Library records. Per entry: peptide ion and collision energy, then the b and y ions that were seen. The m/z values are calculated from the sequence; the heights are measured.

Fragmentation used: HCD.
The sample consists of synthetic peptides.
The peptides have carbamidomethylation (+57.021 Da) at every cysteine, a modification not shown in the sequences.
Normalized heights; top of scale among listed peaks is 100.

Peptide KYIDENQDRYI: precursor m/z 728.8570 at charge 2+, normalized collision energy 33
* [1052.464,100%] <y8>
* [1165.548,98%] <y9>
* [937.437,62%] <y7>
* [1328.612,49%] <y10>
* [451.266,46%] <y3>
* [808.395,37%] <y6>
* [292.166,32%] <b2>
* [405.250,22%] <b3>
* [520.277,13%] <b4>
* [694.352,13%] <y5>
* [566.293,11%] <y4>
* [649.319,11%] <b5>
* [581.778,8%] <b9^2+>
* [1006.448,7%] <b8>
* [295.165,5%] <y2>
* [663.310,5%] <b10^2+>
* [132.102,2%] <y1>
* [763.362,2%] <b6>
* [891.421,1%] <b7>

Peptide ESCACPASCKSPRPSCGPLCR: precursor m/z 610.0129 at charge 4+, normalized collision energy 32
* [610.624,100%] <y16^3+>
* [915.432,43%] <y16^2+>
* [663.967,37%] <y17^3+>
* [643.808,16%] <y11^2+>
* [831.387,16%] <y14^2+>
* [687.646,14%] <y18^3+>
* [740.990,12%] <y19^3+>
* [866.906,10%] <y15^2+>
* [787.871,9%] <y13^2+>
* [600.292,7%] <y10^2+>
* [707.856,7%] <y12^2+>
* [578.273,6%] <y15^3+>
* [217.082,4%] <b2>
* [554.594,3%] <y14^3+>
* [175.119,3%] <y1>
* [995.447,3%] <y17^2+>
* [602.308,3%] <y5>

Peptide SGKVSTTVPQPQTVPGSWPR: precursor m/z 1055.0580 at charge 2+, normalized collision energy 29
* [1349.696,100%] <y12>
* [760.420,26%] <b8>
* [699.357,25%] <y6>
* [1124.585,19%] <y10>
* [372.224,15%] <b4>
* [661.352,9%] <b7>
* [1448.765,8%] <y13>
* [1737.892,6%] <y16>
* [1549.812,6%] <y14>
* [985.531,5%] <b10>
* [459.256,5%] <b5>
* [272.172,5%] <y2>
* [273.156,5%] <b3>
* [1410.759,5%] <b14>
* [560.304,4%] <b6>
* [1650.860,3%] <y15>
* [1651.865,3%] <b17>
* [1837.944,3%] <b18>
* [899.473,3%] <y8>
* [798.426,3%] <y7>
* [1252.643,2%] <y11>
* [1836.960,2%] <y17>
* [675.352,2%] <y12^2+>
* [562.796,2%] <y10^2+>
* [602.305,1%] <y5>
* [175.119,1%] <y1>
* [1027.532,1%] <y9>
* [724.886,1%] <y13^2+>
* [458.251,1%] <y3>
* [857.473,1%] <b9>

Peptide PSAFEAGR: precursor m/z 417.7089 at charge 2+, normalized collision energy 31
* [737.358,100%] <y7>
* [650.326,56%] <y6>
* [579.289,33%] <y5>
* [185.092,24%] <b2>
* [432.220,20%] <y4>
* [303.178,15%] <y3>
* [175.119,9%] <y1>
* [256.129,8%] <b3>

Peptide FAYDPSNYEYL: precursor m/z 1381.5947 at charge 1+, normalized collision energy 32
* [497.203,100%] <b4>
* [219.113,83%] <b2>
* [885.399,60%] <y7>
* [795.331,44%] <b7>
* [958.394,38%] <b8>
* [382.176,31%] <b3>
* [681.288,28%] <b6>
* [295.165,23%] <y2>
* [1087.437,17%] <b9>
* [132.102,7%] <y1>

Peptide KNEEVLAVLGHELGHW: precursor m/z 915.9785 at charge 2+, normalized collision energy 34
* [342.156,100%] <y2>
* [835.385,89%] <y7>
* [948.469,79%] <y8>
* [1118.574,78%] <y10>
* [399.178,63%] <y3>
* [1231.658,59%] <y11>
* [1047.537,52%] <y9>
* [512.262,51%] <y4>
* [600.299,51%] <b5>
* [784.420,46%] <b7>
* [243.145,41%] <b2>
* [778.363,39%] <y6>
* [501.230,35%] <b4>
* [883.488,35%] <b8>
* [713.383,34%] <b6>
* [372.188,32%] <b3>
* [641.304,32%] <y5>
* [205.097,21%] <y1>
* [660.351,19%] <b12^2+>
* [813.934,19%] <b15^2+>
* [1330.727,18%] <y12>
* [996.572,13%] <b9>
* [595.830,13%] <b11^2+>
* [745.404,12%] <b14^2+>
* [1190.653,11%] <b11>
* [1053.594,10%] <b10>
* [1319.695,10%] <b12>
* [524.272,6%] <y9^2+>
* [716.893,4%] <b13^2+>
* [730.388,4%] <y13^2+>
* [1432.779,4%] <b13>
* [616.333,2%] <y11^2+>

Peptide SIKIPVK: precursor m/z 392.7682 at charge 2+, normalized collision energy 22
* [584.413,100%] <y5>
* [343.234,27%] <y3>
* [147.113,26%] <y1>
* [638.424,24%] <b6>
* [201.123,24%] <b2>
* [456.318,20%] <y4>
* [442.302,19%] <b4>
* [292.710,17%] <y5^2+>
* [349.252,9%] <y6^2+>
* [539.355,5%] <b5>
* [270.181,4%] <b5^2+>
* [329.218,4%] <b3>
* [246.181,2%] <y2>
* [697.497,2%] <y6>

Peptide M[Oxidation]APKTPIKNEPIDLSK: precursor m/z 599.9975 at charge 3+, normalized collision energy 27
* [790.456,100%] <y14^2+>
* [672.393,57%] <y6>
* [915.478,39%] <y8>
* [219.080,34%] <b2>
* [563.800,27%] <b10^2+>
* [755.412,25%] <b7>
* [347.229,19%] <y3>
* [147.113,17%] <y1>
* [522.290,15%] <y9^2+>
* [499.279,15%] <b9^2+>
* [801.435,13%] <y7>
* [234.145,11%] <y2>
* [677.882,9%] <y12^2+>
* [321.668,9%] <b6^2+>
* [545.275,7%] <b5>
* [825.975,7%] <y15^2+>
* [627.359,7%] <y11^2+>
* [883.507,6%] <b8>
* [782.924,6%] <b14^2+>
* [1043.573,6%] <y9>
* [442.257,5%] <b8^2+>
* [336.700,5%] <y6^2+>
* [462.256,4%] <y4>
* [1253.710,3%] <y11>
* [741.930,3%] <y13^2+>
* [668.868,3%] <b12^2+>
* [444.228,3%] <b4>
* [458.243,2%] <y8^2+>
* [578.832,2%] <y10^2+>

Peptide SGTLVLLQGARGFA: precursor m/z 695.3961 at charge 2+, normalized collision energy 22
* [932.531,100%] <y9>
* [578.305,80%] <y6>
* [706.363,77%] <y7>
* [819.447,75%] <y8>
* [458.261,64%] <b5>
* [571.345,51%] <b6>
* [577.338,40%] <b12^2+>
* [650.872,37%] <b13^2+>
* [684.429,33%] <b7>
* [359.193,33%] <b4>
* [1031.600,31%] <y10>
* [1096.647,29%] <b11>
* [548.827,28%] <b11^2+>
* [450.246,24%] <y4>
* [812.488,21%] <b8>
* [294.145,21%] <y3>
* [1153.669,19%] <b12>
* [246.108,14%] <b3>
* [521.283,14%] <y5>
* [237.123,12%] <y2>
* [940.546,10%] <b10>
* [869.509,7%] <b9>
* [572.846,4%] <y11^2+>
* [1144.684,4%] <y11>
* [516.303,3%] <y10^2+>
* [623.369,2%] <y12^2+>
* [466.769,2%] <y9^2+>
* [145.061,1%] <b2>

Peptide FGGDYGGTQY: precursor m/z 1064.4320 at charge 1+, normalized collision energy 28
* [377.146,100%] <b4>
* [883.358,81%] <b9>
* [755.299,76%] <b8>
* [540.209,65%] <b5>
* [597.230,64%] <b6>
* [688.294,56%] <y6>
* [310.140,56%] <y2>
* [654.252,56%] <b7>
* [525.230,44%] <y5>
* [411.187,26%] <y3>
* [205.097,14%] <b2>
* [262.119,13%] <b3>
* [468.209,10%] <y4>
* [860.342,9%] <y8>
* [803.321,9%] <y7>
* [917.364,8%] <y9>
* [182.081,4%] <y1>

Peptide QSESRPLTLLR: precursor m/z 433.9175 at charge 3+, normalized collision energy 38
* [175.119,100%] <y1>
* [712.472,98%] <y6>
* [478.306,95%] <y8^2+>
* [502.335,86%] <y4>
* [401.287,45%] <y3>
* [586.343,41%] <y10^2+>
* [542.827,37%] <y9^2+>
* [288.203,35%] <y2>
* [615.419,25%] <y5>
* [356.739,17%] <y6^2+>
* [434.790,15%] <y7^2+>
* [563.317,3%] <b10^2+>

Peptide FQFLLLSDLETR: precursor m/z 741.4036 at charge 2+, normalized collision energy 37
* [276.134,100%] <b2>
* [1206.673,56%] <y10>
* [946.520,53%] <y8>
* [720.352,47%] <y6>
* [833.436,47%] <y7>
* [175.119,42%] <y1>
* [518.293,33%] <y4>
* [423.203,32%] <b3>
* [1059.604,29%] <y9>
* [276.167,27%] <y2>
* [633.320,17%] <y5>